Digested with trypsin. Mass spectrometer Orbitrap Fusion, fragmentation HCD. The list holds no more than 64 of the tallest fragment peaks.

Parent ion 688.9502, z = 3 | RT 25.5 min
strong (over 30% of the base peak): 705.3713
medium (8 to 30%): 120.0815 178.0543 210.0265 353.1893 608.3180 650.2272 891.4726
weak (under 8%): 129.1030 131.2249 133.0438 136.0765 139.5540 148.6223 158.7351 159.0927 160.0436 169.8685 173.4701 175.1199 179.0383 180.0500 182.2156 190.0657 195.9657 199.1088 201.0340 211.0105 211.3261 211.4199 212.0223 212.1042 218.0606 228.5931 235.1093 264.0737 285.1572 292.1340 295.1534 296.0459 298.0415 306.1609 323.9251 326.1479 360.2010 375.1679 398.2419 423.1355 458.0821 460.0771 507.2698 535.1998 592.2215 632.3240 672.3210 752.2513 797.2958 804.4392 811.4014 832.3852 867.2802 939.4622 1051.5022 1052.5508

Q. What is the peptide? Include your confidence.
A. GC[Carbamidomethyl]PNYC[Carbamidomethyl]DFC[Carbamidomethyl]SVPTFQGR
P(correct): 0.99

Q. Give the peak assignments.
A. 120.0815 (F immonium); 133.0438 (C(cam) immonium); 136.0765 (Y immonium); 175.1199 (y1); 190.0657 (a2); 199.1088 (PT internal); 212.1042 (PN internal); 218.0606 (b2); 353.1893 (y6^2+); 360.2010 (y3); 375.1679 (PNY internal); 423.1355 (C[Carbamidomethyl]DF internal); 507.2698 (y4); 535.1998 (C[Carbamidomethyl]PNY internal); 592.2215 (b5); 608.3180 (y5); 650.2272 (PNYC[Carbamidomethyl]D internal); 705.3713 (y6); 752.2513 (b6); 797.2958 (PNYC[Carbamidomethyl]DF internal); 804.4392 (y7); 867.2802 (b7); 891.4726 (y8); 1051.5022 (y9)

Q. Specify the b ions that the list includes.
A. b2, b5, b6 and b7.

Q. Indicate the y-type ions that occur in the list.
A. y1, y3, y4, y5, y6, y7, y8 and y9.

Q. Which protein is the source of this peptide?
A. Putative bacteriochlorophyllide d C-12(1)-methyltransferase (KsCSTR_20980, Q1Q2X1, Kuenenia stuttgartiensis), residues 176 to 192.